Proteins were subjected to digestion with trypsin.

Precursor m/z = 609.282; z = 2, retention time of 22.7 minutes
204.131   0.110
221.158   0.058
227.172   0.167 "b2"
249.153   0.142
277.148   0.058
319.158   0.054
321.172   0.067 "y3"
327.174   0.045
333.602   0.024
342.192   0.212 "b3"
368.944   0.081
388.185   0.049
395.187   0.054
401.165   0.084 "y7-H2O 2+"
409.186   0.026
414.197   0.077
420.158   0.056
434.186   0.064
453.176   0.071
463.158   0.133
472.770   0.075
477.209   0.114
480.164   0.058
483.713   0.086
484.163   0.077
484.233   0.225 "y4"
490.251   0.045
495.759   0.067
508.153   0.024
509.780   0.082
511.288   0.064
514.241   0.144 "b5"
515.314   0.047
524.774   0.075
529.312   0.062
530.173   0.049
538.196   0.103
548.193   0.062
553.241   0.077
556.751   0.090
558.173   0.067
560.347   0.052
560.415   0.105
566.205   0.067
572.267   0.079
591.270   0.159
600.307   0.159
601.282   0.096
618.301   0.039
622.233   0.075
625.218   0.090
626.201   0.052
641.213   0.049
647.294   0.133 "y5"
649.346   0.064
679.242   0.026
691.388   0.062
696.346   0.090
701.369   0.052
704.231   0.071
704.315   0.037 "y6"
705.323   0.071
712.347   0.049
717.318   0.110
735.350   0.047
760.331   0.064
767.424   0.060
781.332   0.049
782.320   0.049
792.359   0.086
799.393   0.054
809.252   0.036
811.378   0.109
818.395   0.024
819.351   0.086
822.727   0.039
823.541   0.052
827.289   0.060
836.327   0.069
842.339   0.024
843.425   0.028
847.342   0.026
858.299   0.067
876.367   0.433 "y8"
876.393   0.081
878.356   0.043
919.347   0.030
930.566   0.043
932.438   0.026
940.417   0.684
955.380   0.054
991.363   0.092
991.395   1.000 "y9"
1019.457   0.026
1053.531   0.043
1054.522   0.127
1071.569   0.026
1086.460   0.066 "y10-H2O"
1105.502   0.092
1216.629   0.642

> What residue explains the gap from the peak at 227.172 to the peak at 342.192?
Gap: 115.020 | Match: aspartate (D) | Residue mass: 115.027

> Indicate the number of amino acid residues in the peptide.
Number of residues: 11.

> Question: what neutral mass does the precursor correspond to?
By the relation M = (m/z − 1.00728) × 2, M is 1216.549 Da.

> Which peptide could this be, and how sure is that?
#1 LLDGDGYYSSK 0.99

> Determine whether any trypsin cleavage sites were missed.
Count: 0.

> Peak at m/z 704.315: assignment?
m/z 704.315 is identified as y6, representing the last 6 residues (GYYSSK), charge 1+.

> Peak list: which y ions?
y3, y4, y5, y6, y8 and y9.